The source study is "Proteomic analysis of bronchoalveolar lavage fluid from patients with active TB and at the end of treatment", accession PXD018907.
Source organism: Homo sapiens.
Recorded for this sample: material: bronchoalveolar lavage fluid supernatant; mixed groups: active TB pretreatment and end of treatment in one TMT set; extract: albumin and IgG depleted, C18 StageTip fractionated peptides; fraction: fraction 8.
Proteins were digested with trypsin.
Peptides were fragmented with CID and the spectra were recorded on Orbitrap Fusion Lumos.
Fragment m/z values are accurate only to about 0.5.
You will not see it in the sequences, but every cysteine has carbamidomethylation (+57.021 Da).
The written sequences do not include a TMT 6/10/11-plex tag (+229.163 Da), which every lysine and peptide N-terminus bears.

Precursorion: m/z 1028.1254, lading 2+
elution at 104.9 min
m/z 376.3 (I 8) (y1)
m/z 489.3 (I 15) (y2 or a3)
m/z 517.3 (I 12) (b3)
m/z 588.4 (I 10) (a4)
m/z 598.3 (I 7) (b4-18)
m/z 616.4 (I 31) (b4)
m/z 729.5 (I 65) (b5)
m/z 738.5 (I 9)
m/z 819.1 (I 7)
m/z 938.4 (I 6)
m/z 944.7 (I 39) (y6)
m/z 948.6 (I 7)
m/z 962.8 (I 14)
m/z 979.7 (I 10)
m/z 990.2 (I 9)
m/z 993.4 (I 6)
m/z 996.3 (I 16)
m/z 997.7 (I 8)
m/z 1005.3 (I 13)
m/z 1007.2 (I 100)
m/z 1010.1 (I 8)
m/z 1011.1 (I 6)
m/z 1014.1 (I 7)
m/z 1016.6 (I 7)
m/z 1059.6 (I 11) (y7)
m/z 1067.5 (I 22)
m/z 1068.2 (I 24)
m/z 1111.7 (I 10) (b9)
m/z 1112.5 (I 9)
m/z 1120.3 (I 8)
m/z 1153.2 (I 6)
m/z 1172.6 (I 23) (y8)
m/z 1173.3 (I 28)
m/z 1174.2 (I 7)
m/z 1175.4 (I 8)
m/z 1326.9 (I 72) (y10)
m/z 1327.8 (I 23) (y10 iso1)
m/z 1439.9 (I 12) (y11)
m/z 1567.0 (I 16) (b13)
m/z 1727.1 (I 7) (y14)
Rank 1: VTSVIPGLN[Deamidated]NIIDIK (firm, 99%)
Modifications: deamidation on N9
Formula: C88[13C]8H165N19[15N]2O27
Calculated monoisotopic mass: 2054.2393 Da
Mass error: -1.5 ppm
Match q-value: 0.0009
Source protein: BPI fold-containing family A member 1 (BPIFA1, Q9NP55)
Species: Homo sapiens
Observed mass: 2054.236 Da